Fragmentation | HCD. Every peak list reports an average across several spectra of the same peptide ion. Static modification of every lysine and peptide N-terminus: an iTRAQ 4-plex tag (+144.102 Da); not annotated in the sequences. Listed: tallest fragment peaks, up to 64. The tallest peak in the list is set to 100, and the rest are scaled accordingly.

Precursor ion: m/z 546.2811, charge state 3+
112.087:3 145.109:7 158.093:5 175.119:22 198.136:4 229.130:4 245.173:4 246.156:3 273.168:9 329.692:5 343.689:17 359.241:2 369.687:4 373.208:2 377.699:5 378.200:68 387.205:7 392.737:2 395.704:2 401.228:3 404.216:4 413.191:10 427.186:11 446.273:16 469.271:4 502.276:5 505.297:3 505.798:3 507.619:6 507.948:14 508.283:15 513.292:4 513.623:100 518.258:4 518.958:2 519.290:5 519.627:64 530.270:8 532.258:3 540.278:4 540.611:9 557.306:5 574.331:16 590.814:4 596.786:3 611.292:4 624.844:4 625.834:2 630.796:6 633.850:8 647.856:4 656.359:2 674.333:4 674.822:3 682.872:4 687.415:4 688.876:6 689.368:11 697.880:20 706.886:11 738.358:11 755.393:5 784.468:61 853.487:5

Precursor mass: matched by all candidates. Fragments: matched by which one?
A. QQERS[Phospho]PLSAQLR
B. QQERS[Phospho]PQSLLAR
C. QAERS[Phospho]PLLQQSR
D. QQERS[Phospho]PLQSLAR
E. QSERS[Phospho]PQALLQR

D, i.e. QQERS[Phospho]PLQSLAR.

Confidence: very high
Peak annotations: immonium R-NH3 at 112.087, cleaved tag at 145.109, y1-NH3 at 158.093, y1 at 175.119, y2-NH3 at 229.130, a1 at 245.173, y2 at 246.156, b1 at 273.168, b4++ at 343.689, y3 at 359.241, b5-H3PO4++ at 378.200, y7++ at 392.737, b2 at 401.228, b5++ at 427.186, y4 at 446.273, a3 at 502.276, y9-H3PO4++ at 505.297, y9-H3PO4++ M+1 at 505.798, parent-H3PO4+++ at 513.623, b3 at 530.270, b7++ at 532.258, parent-H2O+++ at 540.278, parent-NH3+++ at 540.611, y5-NH3 at 557.306, y5 at 574.331, b9-H3PO4++ at 590.814, b9-H2O++ at 630.796, y11-H3PO4++ at 633.850, b11-H3PO4++ at 682.872, y6 at 687.415, b5-H3PO4 at 755.393, y7 at 784.468, y8-H3PO4 at 853.487